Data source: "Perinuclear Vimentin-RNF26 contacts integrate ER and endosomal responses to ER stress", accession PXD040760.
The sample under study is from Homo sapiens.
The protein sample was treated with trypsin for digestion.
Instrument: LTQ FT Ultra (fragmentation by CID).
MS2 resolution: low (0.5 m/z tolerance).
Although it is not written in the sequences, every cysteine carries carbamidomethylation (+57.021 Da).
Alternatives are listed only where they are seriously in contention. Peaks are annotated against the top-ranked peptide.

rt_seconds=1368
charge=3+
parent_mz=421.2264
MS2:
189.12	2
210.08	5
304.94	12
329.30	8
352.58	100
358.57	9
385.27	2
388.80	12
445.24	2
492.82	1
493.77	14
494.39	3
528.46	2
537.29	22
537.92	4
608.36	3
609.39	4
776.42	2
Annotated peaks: y5 at 608.36, y5^2 at 304.94, y7 at 776.42, y7^2 at 388.80, y9^2 at 493.77, y10^2 at 537.29, y10^3 at 358.57, b2 at 189.12, y10-18^2 at 528.46, y10-18^3 at 352.58
Candidates:
1. TSSPIPAQHAPR, highly likely, 90%
Mods: none | Formula: C54H88N18O17 | Theoretical neutral mass: 1260.6575 Da | Error: -0.1 ppm | Explained intensity: 86% | Precursor neutral mass: 1260.657 Da